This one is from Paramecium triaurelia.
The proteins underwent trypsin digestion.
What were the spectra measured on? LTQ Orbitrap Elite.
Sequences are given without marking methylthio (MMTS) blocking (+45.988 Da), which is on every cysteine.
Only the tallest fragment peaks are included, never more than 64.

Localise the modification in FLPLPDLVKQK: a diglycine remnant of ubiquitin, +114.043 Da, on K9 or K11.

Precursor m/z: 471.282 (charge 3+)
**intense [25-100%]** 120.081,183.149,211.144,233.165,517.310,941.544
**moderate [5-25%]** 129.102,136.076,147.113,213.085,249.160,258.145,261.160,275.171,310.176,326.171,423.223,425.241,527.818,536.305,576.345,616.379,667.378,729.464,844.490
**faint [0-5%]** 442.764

ion(s): y1 at 147.113 and y2 at 275.171 | fits: K9 | does not fit: K11. The site is K9: FLPLPDLVK[GG]QK.

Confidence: probable
Peak annotations: y1 (147.113) | y2 (275.171) | y3 (517.310) | y4 (616.379) | y5 (729.464) | y6 (844.490) | y7 (941.544) | y8++ (527.818) | y9++ (576.345) | b2 (261.160) | y1-H2O (129.102) | y2-NH3 (258.145) | a2 (233.165) | LP-CO internal (183.149) | LP internal (211.144) | PD internal (213.085) | LPD internal (326.171) | PLPD internal (423.223) | PDLV internal (425.241) | PLPDL internal (536.305) | PDLVK[GG] internal (667.378) | imm(F) (120.081)